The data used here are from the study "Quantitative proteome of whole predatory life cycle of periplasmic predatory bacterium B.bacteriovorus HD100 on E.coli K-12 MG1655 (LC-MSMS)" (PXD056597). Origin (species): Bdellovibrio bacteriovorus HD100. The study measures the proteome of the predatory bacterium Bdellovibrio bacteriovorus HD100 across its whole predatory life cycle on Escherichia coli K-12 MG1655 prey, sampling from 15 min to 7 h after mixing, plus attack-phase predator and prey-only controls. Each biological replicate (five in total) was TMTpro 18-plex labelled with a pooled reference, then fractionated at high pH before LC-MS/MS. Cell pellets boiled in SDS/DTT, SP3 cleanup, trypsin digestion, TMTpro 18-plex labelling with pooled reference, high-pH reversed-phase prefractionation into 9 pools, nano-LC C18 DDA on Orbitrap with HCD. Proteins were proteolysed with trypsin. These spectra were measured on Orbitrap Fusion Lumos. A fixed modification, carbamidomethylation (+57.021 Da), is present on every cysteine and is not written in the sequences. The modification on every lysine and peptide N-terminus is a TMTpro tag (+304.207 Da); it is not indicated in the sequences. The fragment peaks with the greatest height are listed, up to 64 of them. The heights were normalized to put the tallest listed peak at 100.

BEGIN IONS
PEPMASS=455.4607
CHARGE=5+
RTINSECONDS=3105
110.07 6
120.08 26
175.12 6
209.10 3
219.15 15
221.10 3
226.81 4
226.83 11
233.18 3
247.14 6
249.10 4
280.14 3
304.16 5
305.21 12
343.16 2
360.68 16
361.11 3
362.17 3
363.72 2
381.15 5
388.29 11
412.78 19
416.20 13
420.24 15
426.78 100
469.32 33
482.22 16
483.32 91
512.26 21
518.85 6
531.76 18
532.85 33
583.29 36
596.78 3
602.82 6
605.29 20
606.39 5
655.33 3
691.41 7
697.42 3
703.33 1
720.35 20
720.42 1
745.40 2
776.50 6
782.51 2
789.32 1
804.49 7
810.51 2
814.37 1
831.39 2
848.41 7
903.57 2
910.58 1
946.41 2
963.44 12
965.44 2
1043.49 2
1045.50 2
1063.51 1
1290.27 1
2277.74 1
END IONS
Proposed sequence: DKLVFVDQHAAHER (80%); or DKIVFVDQHAAHER (15%)
Measured neutral mass: 2272.267 Da
Annotated peaks (first sequence): y1+ 175.12, y2+ 304.16, y4+ 512.26, y5+ 583.29, y6+ 720.35, y6++ 360.68, y7+ 848.41, y8+ 963.44, y8++ 482.22, y9++ 531.76, y10++ 605.29, b1+ 420.24, b2++ 426.78, b3++ 483.32, b4++ 532.85, b5++ 606.39, y6-NH3+ 703.33, y7-NH3+ 831.39, y7-NH3++ 416.20, y8-NH3+ 946.41, y10-NH3++ 596.78, HA internal 209.10, VF-CO internal 219.15, VF internal 247.14, HAA internal 280.14, VDQ internal 343.16, FVD internal 362.17, DQH internal 381.15, immonium H 110.07, immonium F 120.08, tag ion 305.21